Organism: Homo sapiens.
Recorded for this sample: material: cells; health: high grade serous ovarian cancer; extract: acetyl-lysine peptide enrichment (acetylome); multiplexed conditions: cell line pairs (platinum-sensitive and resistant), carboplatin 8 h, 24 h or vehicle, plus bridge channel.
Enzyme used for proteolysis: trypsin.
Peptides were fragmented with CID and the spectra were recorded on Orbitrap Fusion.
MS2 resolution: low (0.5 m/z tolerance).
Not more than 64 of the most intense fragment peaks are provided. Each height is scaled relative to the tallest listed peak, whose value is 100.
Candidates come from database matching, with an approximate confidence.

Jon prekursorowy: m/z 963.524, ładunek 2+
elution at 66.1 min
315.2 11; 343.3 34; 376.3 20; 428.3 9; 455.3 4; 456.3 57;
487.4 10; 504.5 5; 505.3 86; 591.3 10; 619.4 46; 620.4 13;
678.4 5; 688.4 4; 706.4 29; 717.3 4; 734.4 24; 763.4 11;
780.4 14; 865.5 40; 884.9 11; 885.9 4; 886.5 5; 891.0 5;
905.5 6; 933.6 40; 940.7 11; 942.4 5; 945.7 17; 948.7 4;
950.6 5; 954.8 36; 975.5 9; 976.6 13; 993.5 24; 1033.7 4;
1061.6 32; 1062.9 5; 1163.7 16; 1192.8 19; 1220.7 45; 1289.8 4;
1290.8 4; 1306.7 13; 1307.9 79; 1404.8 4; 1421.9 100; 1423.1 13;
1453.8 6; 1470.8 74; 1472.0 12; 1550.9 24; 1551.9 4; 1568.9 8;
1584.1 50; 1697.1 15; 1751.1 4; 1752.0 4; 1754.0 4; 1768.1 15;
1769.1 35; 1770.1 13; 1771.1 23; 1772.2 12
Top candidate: (tmt)-LIYSGK(ac)QMNDEK(tmt)
ID confidence: 0.99
Modifications: a TMT 6/10/11-plex tag on the N-terminus, acetylation on K6 and a TMT 6/10/11-plex tag on K12
Theoretical neutral mass: 1925.0334 Da
Explained intensity: 80%
Protein match: Ubiquitin-like protein NEDD8 (NEDD8, Q15843)
Protein's organism: Homo sapiens
Precursor neutral mass: 1925.033 Da
Order taken from the database: none
Assignments:
a1 315.2
b1 343.3
y1 376.3
a2 428.3
b2 456.3
y2-18 487.4
y2 505.3
a3 591.3
b3 619.4
a4 678.4
b4-18 688.4
b4 706.4
y4-17 717.3
y4 734.4
b5 763.4
y5 865.5
a6 905.5
b6 933.6
parent-18^2+ 954.8
y6-18 975.5
y6-17 976.6
y6 993.5
a7 1033.7
b7 1061.6
y7 1163.7
b8 1192.8
y8 1220.7
b9 1306.7
y9 1307.9
b10-17 1404.8
b10 1421.9
b10 13C 1423.1
y10-17 1453.8
y10 1470.8
y10 13C 1472.0
b11 1550.9
b11 13C 1551.9
y11 1584.1